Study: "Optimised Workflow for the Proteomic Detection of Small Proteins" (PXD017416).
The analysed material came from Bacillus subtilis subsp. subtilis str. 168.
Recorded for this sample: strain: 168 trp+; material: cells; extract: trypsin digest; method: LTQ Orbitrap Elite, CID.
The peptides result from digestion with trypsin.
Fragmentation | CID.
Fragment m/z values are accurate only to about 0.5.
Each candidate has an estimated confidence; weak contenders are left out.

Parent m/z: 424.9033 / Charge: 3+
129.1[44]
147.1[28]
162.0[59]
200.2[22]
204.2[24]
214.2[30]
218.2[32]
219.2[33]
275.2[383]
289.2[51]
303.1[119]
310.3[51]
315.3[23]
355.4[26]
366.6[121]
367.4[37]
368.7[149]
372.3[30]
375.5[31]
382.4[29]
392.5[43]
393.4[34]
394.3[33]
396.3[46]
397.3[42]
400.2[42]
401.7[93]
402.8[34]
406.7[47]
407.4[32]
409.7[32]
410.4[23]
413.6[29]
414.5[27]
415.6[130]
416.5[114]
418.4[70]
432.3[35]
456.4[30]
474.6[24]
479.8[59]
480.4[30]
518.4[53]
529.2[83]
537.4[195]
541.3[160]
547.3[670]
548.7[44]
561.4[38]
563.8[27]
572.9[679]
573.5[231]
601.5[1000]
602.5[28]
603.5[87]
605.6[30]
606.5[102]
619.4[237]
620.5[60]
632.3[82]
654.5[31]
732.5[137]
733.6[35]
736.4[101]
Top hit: AGADLIITYHAK - confident, 99%
Precursor mass error: +0.5 ppm
Intensity explained: 43%
Cleavages seen: 10 of 11
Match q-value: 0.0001
Taxon: Bacillus subtilis
Interpreted peaks:
y1: 147.1
y2: 218.2
y3: 355.4
y4: 518.4
y5: 619.4
y6: 732.5
y6 2+: 366.6
y9 2+: 537.4
y10 2+: 572.9
y11 2+: 601.5
b4: 315.3
b6: 541.3
b7: 654.5
y5 iso1: 620.5
y6 iso1: 733.6